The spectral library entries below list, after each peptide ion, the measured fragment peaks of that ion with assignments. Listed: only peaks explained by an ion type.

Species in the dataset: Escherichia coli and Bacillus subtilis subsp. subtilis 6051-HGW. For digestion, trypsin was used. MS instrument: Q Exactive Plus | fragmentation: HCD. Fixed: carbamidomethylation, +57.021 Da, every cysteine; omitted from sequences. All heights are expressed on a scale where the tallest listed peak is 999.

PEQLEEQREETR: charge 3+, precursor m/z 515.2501
723.840 -- 999 [y11++];
714.842 -- 154 [y11-H2O++];
659.326 -- 711 [y10++];
650.809 -- 376 [y10-NH3++];
650.324 -- 212 [y10-H2O++];
595.296 -- 802 [y9++];
538.756 -- 152 [y8++];
509.582 -- 122 [precursor-NH3+++];
409.711 -- 434 [y6++];
355.161 -- 167 [b3];
276.166 -- 533 [y2];
227.103 -- 233 [b2];
199.108 -- 728 [a2];
175.118 -- 223 [y1]
Probability correct: 99%